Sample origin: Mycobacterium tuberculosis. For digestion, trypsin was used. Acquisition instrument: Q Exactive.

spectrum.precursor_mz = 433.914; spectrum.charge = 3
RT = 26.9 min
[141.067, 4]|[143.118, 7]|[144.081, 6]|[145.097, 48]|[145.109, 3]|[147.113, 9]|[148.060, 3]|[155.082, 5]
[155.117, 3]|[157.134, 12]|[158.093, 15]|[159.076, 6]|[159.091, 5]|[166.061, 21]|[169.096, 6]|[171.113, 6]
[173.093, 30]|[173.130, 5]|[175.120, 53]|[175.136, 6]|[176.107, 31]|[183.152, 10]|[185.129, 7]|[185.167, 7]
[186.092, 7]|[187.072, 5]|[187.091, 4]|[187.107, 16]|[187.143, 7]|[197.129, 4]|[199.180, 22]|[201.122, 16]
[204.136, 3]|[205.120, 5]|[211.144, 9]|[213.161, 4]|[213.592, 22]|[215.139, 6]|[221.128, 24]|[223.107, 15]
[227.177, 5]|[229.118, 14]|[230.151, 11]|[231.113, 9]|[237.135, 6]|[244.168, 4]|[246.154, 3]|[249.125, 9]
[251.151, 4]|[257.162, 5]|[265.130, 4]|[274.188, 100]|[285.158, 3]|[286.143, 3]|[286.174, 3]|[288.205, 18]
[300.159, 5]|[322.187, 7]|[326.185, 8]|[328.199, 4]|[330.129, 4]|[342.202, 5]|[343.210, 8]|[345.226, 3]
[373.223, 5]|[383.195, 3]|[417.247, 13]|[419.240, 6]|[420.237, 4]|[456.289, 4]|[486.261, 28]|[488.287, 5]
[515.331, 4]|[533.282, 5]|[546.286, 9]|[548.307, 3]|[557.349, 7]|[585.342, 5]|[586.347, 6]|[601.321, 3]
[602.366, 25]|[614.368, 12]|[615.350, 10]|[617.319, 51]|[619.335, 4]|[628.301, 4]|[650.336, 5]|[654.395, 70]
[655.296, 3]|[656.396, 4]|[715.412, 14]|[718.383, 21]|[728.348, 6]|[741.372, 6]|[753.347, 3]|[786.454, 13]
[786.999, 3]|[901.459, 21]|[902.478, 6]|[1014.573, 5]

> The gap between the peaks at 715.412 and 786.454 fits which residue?
Measured gap 71.042 versus residue mass 71.037: a match to alanine (A).

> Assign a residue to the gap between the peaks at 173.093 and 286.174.
Between the peaks lies a gap of 113.081, matching leucine or isoleucine (L/I), for which the residue mass is 113.084.

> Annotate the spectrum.
| m/z | ion |
|---|---|
| 175.120 | y1 +R |
| 274.188 | y2 +V |
| 486.261 | y4 +PD |
| 614.368 | y5 +K |
| 715.412 | y6 +T |
| 786.454 | y7 +A |
| 901.459 | y8 +D |
| 1014.573 | y9 +L |
| 173.093 | b2 +TA |
| 286.174 | b3 +I |
| 158.093 | y1-NH3 |
| 257.162 | y2-NH3 |
| 155.082 | b2-H2O |
| 145.097 | a2 |
| 300.159 | internal-LDA |
| 342.202 | internal-ILD |

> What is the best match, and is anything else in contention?
- TAILDATKPDVR | 99%

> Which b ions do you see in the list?
b2 and b3.

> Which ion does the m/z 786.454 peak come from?
Identity of m/z 786.454: y7 - the last 7 residues (ATKPDVR), charge 1+.

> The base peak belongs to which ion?
The peak at m/z 274.188 is assigned to y2, which represents the last 2 residues (VR), charge 1+.

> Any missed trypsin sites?
No site was missed.